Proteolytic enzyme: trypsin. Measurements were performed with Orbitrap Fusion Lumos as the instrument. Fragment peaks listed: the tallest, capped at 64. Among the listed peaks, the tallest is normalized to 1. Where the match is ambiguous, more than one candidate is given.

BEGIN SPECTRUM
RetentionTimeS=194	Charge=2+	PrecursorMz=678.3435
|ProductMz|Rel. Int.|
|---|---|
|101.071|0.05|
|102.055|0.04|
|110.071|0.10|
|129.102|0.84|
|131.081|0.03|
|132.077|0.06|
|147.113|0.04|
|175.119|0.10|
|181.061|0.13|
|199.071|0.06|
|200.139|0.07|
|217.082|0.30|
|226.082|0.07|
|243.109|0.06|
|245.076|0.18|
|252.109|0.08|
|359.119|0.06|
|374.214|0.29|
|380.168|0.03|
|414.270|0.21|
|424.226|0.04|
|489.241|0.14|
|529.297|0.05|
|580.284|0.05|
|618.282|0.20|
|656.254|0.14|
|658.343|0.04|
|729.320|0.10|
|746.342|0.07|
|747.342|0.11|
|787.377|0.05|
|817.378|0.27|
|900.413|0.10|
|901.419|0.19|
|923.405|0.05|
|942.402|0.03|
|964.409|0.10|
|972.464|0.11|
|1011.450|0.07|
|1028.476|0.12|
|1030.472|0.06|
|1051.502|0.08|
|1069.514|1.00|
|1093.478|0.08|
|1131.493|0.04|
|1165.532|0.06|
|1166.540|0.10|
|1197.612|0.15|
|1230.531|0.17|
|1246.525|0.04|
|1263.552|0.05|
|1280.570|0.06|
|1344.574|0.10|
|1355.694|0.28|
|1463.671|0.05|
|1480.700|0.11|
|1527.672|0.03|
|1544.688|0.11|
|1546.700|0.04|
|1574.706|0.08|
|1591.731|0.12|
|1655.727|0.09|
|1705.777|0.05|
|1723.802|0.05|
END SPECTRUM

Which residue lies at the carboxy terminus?
K, that is, lysine.

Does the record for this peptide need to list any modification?
No reportable modification.

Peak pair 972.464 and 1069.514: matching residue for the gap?
A gap of 97.050 fits proline (P), residue mass 97.053.

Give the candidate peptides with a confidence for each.
SAKPGQEEDGPLK
Confidence: 99%
Next best: none in contention

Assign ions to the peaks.
101.071 [Q immonium] | 102.055 [E immonium] | 129.102 [y_1-H2O] | 131.081 [a_2] | 147.113 [y_1] | 414.270 [y_4] | 424.226 [b_5-NH3] | 529.297 [y_5] | 656.254 [internal PGQEED] | 658.343 [y_6] | 787.377 [y_7] | 942.402 [b_9] | 972.464 [y_9] | 1051.502 [y_10-H2O] | 1069.514 [y_10] | 1197.612 [y_11]

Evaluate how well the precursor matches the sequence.
Expected m/z 678.3437; deviation -0.3 ppm.

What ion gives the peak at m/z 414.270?
At m/z 414.270: y_4, corresponding to the last 4 residues (GPLK), charge 1+.

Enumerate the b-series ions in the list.
b9.

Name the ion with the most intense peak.
That's y_10 at m/z 1069.514, in other words the last 10 residues (PGQEEDGPLK), charge 1+.